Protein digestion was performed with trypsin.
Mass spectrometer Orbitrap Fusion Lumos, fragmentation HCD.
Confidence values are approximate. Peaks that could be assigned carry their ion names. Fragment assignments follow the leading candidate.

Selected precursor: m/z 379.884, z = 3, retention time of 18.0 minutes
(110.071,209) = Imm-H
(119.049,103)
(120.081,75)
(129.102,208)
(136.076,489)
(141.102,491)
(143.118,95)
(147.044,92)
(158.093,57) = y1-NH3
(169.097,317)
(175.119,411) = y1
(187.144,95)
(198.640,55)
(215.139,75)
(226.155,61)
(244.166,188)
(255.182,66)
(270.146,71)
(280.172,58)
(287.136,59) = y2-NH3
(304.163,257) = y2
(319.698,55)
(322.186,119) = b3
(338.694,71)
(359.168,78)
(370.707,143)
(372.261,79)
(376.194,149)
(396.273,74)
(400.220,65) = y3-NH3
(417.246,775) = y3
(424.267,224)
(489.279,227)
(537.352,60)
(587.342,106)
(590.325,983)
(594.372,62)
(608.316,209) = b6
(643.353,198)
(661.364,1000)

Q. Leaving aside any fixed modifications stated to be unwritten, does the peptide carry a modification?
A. Negative.

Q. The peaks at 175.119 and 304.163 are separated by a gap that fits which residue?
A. gap=129.044; residue=glutamate (E); residue mass=129.043

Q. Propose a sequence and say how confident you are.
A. ALHTQGILER, very high, 99%

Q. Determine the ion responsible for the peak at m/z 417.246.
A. The annotation at m/z 417.246 is y3, which stands for the last 3 residues (LER), charge 1+.